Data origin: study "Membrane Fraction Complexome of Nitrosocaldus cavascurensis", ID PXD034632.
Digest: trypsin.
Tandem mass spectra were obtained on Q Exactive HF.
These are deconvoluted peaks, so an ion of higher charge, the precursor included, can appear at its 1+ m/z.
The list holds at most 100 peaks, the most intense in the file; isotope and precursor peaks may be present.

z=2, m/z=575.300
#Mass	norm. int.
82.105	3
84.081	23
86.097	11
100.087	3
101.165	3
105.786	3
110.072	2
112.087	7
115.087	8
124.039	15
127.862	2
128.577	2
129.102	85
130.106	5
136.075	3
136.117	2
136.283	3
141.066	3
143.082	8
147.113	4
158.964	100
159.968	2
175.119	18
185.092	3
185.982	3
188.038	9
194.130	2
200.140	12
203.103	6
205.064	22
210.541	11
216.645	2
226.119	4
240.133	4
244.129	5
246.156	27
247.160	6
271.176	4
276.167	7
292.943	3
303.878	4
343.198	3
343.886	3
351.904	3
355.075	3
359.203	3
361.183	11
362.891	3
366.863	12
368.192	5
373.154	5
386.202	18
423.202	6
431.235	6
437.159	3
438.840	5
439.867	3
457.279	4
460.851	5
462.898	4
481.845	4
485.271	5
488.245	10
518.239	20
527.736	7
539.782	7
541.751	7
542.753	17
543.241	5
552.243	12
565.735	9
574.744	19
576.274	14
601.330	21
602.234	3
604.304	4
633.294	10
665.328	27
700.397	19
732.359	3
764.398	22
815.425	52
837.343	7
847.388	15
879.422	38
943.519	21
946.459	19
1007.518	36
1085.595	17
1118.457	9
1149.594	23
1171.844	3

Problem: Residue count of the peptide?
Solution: Peptide length = 10 residues.

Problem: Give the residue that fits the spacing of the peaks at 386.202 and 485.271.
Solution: Gap: 99.069 | Match: valine (V) | Residue mass: 99.068

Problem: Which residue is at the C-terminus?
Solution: Arginine (R).

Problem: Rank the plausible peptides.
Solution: AAKDVLETM(ox)R
P(correct): 0.99

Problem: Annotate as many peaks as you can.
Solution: [(84.081, "Imm-K-NH3"), (86.097, "Imm-L/I"), (112.087, "Imm-R-NH3"), (115.087, "a(2)"), (143.082, "b(2)"), (175.119, "y(1)"), (271.176, "b(3)"), (343.198, "int(KDV)"), (359.203, "y(3)-CH4SO"), (368.192, "b(4)-H2O"), (386.202, "b(4)"), (423.202, "y(3)"), (457.279, "a(5)"), (485.271, "b(5)"), (488.245, "b(9)++"), (539.782, "y(9)++"), (552.243, "y(4)"), (601.330, "y(5)-CH4SO"), (665.328, "y(5)"), (700.397, "y(6)-CH4SO"), (764.398, "y(6)"), (815.425, "y(7)-CH4SO"), (879.422, "y(7)"), (943.519, "y(8)-CH4SO"), (1007.518, "y(8)"), (1149.594, "p")]